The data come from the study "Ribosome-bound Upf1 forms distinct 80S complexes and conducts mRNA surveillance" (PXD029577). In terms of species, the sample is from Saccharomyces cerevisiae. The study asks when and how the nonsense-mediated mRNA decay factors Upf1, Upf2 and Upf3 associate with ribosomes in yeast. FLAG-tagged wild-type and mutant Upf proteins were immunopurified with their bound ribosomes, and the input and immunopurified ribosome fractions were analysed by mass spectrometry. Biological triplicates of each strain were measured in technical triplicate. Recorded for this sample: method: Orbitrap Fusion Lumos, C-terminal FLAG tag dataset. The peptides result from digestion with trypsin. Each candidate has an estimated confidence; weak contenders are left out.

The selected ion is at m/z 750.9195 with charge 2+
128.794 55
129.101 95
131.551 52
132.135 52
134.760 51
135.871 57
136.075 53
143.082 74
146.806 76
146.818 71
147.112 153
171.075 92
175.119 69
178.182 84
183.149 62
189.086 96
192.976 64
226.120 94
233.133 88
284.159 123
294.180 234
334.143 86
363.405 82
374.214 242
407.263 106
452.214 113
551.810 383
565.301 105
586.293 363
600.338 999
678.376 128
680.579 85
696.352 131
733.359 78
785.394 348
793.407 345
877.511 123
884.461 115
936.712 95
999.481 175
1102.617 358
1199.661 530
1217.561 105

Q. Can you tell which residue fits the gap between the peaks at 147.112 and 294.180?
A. The gap comes to 147.068. The residue that fits is phenylalanine (F), residue mass 147.068.

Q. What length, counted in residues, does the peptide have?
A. Length: 13 residues.

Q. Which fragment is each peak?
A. y1 +K = 147.112; y2 +F = 294.180; y3 +L = 407.263; y7 = 877.511; y9 +PQ = 1102.617; y9^2+ = 551.810; y10 +P = 1199.661; y10^2+ = 600.338; b2 +ST = 189.086; y1-H2O = 129.101; b2-H2O = 171.075; b3-H2O = 284.159; internal PQ = 226.120; internal PPQE = 452.214; internal PPQEII = 678.376; internal PQEIID = 696.352

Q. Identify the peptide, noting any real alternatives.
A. STLPPQEIIDLFK
ID confidence: 0.99

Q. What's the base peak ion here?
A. m/z 600.338 corresponds to y10^2+, i.e. the last 10 residues (PPQEIIDLFK), charge 2+.